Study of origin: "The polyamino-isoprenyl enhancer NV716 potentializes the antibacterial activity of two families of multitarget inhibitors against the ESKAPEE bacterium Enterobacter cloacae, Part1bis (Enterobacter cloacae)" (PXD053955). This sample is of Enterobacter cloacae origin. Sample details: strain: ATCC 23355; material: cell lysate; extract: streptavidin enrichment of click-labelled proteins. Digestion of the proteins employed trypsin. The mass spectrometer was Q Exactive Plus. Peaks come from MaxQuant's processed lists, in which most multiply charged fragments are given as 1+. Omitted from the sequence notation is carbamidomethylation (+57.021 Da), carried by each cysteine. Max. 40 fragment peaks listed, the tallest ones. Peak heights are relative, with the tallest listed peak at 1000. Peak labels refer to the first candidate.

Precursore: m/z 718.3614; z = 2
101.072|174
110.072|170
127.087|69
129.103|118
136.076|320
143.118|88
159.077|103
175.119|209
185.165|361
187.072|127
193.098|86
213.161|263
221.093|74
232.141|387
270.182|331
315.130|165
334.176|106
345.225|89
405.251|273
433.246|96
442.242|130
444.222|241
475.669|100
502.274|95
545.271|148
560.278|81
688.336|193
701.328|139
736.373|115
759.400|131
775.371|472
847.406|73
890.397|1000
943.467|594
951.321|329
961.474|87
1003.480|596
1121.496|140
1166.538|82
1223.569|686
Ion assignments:
  175.12 y1 +R
  502.27 y5
  688.34 y7 +GE
  775.37 y8 +S
  890.40 y9 +D
  1003.48 y10 +I
  1166.54 y11 +Y
  1223.57 y12 +G
  213.16 b2 +VL
  270.18 b3 +G
  433.25 b4 +Y
  185.17 a2
  405.25 a4
  159.08 int. GE-CO
  187.07 int. GE
  193.10 int. GY-CO
  221.09 int. GY
  334.18 int. LGY
  101.07 immonium Q
  136.08 immonium Y
Peptide candidates:
- VLGYIDSGEAQGAR (99%)
Modifications: none; Intensity explained: 62%; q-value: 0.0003; Species: Enterobacter cloacae; Residues whose order the peaks leave open: V1-L2, G8-E9, A10-A13